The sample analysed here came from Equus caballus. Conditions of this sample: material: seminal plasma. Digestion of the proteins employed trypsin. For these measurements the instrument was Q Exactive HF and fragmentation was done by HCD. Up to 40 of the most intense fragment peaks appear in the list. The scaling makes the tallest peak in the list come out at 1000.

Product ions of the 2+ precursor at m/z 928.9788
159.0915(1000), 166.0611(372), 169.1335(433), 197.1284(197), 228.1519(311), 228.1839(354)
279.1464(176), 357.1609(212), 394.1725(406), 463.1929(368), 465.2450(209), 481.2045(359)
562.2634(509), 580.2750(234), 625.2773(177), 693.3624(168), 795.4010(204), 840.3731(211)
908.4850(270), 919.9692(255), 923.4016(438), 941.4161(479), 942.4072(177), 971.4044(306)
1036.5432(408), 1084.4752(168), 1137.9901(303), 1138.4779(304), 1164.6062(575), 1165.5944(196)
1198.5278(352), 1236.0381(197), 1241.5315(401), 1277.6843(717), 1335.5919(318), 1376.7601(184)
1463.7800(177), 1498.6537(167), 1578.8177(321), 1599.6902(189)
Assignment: (fo)-HLDSVLQQLQTEVYR (90%)
Mods: formylation on the N-terminus | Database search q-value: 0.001
Peak assignments: 166.0611 b1+; 279.1464 b2+; 394.1725 b3+; 463.1929 b4-H2O+; 481.2045 b4+; 562.2634 b5-H2O+; 580.2750 b5+; 693.3624 b6+; 795.4010 y6+; 908.4850 y7+; 919.9692 p-H2O++; 1036.5432 y8+; 1164.6062 y9+; 1277.6843 y10+; 1376.7601 y11+; 1463.7800 y12+; 1578.8177 y13+